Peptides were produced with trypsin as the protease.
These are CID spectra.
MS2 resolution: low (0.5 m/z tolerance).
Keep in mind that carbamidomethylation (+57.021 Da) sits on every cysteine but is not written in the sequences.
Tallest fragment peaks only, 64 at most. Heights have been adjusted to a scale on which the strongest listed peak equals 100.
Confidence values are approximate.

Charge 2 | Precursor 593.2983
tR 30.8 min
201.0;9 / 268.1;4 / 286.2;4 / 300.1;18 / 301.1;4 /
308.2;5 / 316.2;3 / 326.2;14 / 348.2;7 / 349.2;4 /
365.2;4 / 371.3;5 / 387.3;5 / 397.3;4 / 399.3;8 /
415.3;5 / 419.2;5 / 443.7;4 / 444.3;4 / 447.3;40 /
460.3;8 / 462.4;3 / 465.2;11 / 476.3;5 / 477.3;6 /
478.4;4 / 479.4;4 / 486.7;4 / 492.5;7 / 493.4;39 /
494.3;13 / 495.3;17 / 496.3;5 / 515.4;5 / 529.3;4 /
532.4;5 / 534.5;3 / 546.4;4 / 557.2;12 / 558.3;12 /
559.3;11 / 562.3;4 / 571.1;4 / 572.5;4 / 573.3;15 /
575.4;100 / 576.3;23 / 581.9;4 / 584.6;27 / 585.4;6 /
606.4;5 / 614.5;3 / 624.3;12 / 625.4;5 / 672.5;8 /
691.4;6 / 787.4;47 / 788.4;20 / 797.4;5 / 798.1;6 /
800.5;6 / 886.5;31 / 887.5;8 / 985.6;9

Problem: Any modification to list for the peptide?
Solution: Modifications to report: none.

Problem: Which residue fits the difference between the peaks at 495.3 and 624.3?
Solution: Between the peaks lies a gap of 129.0, matching glutamate (E), for which the residue mass is 129.0.

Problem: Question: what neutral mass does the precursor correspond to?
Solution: Neutral mass: 1184.582 Da; formula: (m/z − 1.00728) × 2.

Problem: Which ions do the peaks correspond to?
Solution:
ion	m/z
y4	495.3
y5	624.3
y6	787.4
y7	886.5
y8	985.6
y8++	493.4
b2	201.0
b3	300.1
b4	399.3
b5	562.3
b6	691.4
b7	788.4
y4-H2O	477.3
y5-H2O	606.4
a4	371.3
precursor-H2O++	584.6
y4 isotope	496.3
y5 isotope	625.4
y7 isotope	887.5

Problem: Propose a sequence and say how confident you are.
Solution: {"AEVVYEPNHK": "99%"}

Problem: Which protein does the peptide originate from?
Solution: Proline--tRNA ligase (proS, A6QGG3), residues 236 to 245.